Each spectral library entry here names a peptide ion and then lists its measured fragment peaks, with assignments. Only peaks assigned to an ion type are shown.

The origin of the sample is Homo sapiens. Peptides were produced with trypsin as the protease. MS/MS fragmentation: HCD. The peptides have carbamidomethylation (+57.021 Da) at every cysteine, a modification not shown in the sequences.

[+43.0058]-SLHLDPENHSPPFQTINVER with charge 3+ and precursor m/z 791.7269
110.071,240 Imm-H|175.119,61 y1|200.139,53 internal IN-CO|228.134,55 internal IN|251.151,33 internal LH|353.193,38 a3|366.176,37 internal HLD|381.188,212 b3|
494.273,87 b4|543.752,114 b9++|552.294,49 y9++|565.237,86 internal PENHS|578.262,44 b10-H2O++|587.268,180 b10++|600.822,999 y10++|609.300,209 b5|
644.337,62 y11++|710.684,56 y18+++|711.020,101 y18+++ M+1|731.407,57 y6|769.892,43 y13++|785.722,67 p-H2O+++|786.054,179 p-NH3+++|835.396,28 b7|
859.469,39 y7|873.933,69 y15-H2O++|882.938,197 y15++|883.440,239 y15++ M+1|931.939,37 y16-NH3++|940.451,87 y16++|949.436,82 b8|996.992,101 y17++|
1065.522,26 y18++|1066.025,54 y18++ M+1|1086.498,51 b9|1103.588,146 y9|1155.514,45 b10-H2O|1173.528,107 b10|1200.638,444 y10|1287.672,82 y11
Chance of being right: 99%